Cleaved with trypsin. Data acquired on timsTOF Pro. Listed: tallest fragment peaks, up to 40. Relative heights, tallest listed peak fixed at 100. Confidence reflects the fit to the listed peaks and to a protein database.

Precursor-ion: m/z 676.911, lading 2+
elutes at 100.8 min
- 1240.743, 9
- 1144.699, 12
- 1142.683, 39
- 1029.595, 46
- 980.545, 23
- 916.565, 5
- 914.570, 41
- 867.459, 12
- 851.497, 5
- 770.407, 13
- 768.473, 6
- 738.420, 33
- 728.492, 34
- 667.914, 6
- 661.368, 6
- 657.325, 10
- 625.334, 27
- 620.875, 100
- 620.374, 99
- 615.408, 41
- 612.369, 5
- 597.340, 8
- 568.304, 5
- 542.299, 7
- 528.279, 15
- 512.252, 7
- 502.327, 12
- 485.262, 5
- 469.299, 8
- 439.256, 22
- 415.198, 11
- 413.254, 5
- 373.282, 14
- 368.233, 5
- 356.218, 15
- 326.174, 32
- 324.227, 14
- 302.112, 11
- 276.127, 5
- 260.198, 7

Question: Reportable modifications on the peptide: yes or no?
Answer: No, nothing to report.

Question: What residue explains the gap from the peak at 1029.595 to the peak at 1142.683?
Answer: The spacing comes out at 113.088. That corresponds to leucine or isoleucine (L/I), residue mass 113.084.

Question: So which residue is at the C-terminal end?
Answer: Lysine, written K.

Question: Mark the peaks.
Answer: 620.875 (y10++ iso1) | 620.374 (y10++) | 1029.595 (y8) | 615.408 (y5) | 1142.683 (y9) | 738.420 (b6) | 625.334 (internal PLEWV) | 980.545 (b8) | 528.279 (internal LEWV) | 356.218 (internal IEL) | 373.282 (y3) | 324.227 (b3) | 502.327 (y4) | 415.198 (internal EWV) | 469.299 (internal IELI) | 260.198 (y2) | 667.914 (parent-H2O++) | 851.497 (b7)

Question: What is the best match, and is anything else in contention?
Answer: LPLEWVIELIK (firm)

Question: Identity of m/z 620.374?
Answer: That peak, m/z 620.374, is y10++: the last 10 residues (PLEWVIELIK), charge 2+.

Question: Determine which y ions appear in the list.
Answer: y2, y3, y4, y5, y8, y9 and y10.